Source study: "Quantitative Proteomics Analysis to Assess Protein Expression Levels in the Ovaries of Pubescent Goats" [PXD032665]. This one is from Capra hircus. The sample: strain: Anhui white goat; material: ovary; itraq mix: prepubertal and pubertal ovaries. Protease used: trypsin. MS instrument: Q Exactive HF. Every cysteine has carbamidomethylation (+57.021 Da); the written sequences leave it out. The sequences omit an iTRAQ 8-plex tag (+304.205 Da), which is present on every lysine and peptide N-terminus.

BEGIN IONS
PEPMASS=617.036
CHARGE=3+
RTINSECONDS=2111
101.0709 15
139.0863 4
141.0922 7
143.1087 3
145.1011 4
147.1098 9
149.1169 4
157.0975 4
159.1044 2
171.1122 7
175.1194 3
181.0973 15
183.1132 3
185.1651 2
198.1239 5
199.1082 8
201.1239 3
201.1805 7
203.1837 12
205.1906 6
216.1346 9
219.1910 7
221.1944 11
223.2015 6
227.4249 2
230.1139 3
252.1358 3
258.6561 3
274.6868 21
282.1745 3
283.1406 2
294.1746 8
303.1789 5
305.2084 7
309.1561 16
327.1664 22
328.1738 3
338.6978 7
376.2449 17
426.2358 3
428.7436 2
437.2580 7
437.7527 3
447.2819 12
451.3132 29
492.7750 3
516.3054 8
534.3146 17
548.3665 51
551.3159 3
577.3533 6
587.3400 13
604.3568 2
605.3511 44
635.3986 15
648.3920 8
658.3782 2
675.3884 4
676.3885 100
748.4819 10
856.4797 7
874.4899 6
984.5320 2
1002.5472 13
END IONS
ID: AASAAPTQVLSPK
Reliability: 99%
Calculated monoisotopic mass: 1848.0930 Da
Matched intensity: 74%
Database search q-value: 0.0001
Observed mass: 1848.086 Da
Peak labels: 101.07 [imm. Q] | 171.11 [PT-CO internal] | 181.10 [PT-H2O internal] | 183.11 [LS-H2O internal] | 199.11 [PT internal] | 201.12 [LS internal] | 230.11 [TQ internal] | 274.69 [y2^2+] | 305.21 [whole tag] | 309.16 [PTQ-H2O internal] | 327.17 [PTQ internal] | 376.24 [b1] | 447.28 [b2] | 451.31 [y1] | 516.31 [b3-H2O] | 534.31 [b3] | 548.37 [y2] | 577.35 [a4] | 587.34 [b4-H2O] | 605.35 [b4] | 635.40 [y3] | 648.39 [a5] | 658.38 [b5-H2O] | 676.39 [b5] | 748.48 [y4] | 856.48 [b7-H2O] | 874.49 [b7] | 984.53 [b8-H2O] | 1002.55 [b8]